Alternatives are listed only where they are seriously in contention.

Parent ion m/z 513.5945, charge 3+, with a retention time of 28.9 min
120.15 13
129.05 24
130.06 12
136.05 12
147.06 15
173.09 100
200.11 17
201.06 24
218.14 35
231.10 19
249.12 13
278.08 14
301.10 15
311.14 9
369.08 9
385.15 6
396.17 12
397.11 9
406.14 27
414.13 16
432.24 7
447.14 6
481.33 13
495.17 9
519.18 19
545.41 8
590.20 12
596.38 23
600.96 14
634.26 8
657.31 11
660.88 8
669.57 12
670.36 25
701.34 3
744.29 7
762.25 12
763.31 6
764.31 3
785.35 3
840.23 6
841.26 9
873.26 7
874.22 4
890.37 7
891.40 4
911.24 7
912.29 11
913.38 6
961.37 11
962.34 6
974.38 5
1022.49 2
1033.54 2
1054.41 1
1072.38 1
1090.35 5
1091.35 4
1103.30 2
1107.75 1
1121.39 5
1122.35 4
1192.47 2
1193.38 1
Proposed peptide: SLFTEAQSKDVDAK, probability 0.99
PTMs: none; Calculated monoisotopic mass: 1537.7624 Da; Error: -0.5 ppm; Matched intensity: 51%; Bond coverage: 8 of 13; Order not fixed by the main ion series: S1-L2, T4-E5, S8-D10, V11-D12
Peak assignments: 120.15 F immonium, 129.05 y1-H2O, 147.06 y1, 173.09 a2, 200.11 y2-H2O, 201.06 b2, 218.14 y2, 414.13 y4-H2O, 432.24 y4, 447.14 y12(3+), 481.33 y9(2+), 596.38 y11(2+), 657.31 y6-H2O, 660.88 y12-H2O(2+), 744.29 y7-H2O, 762.25 y7, 763.31 y7 M+1, 890.37 y8, 891.40 y8 M+1, 961.37 y9, 962.34 y9 M+1, 974.38 b9-H2O

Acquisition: The sample analysed here came from Xenopus laevis. Sample conditions: material: egg extract; extract: biotinylated H3.3 N-terminal tail peptide pull-down, streptavidin beads. The digestion used trypsin. The measurements used Orbitrap Fusion as the mass spectrometer and HCD for fragmentation. The fragment scans are low resolution (about ±0.5 m/z).